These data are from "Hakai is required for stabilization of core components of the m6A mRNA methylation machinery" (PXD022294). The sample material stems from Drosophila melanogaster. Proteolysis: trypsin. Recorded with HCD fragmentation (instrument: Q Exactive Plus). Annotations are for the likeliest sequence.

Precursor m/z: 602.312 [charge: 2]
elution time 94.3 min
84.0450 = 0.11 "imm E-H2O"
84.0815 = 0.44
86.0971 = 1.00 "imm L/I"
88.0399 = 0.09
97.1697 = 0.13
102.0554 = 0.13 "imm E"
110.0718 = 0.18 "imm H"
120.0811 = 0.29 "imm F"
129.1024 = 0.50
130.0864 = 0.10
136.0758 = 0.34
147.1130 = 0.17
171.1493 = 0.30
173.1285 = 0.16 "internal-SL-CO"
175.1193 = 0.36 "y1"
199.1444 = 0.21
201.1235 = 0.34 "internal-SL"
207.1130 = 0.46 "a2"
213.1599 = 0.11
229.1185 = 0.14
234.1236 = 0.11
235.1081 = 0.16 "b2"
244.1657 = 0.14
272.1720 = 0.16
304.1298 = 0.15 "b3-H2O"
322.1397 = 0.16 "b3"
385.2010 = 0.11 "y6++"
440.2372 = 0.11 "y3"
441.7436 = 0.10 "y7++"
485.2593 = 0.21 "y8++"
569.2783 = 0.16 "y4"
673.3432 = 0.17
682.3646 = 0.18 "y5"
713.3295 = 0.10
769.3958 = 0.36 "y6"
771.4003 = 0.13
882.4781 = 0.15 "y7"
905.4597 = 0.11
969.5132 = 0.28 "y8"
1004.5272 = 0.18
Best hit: SFSLSIEHQR
Match confidence: 0.99
Mods: none; Formula: C52H82N16O17; Intensity explained: 59%; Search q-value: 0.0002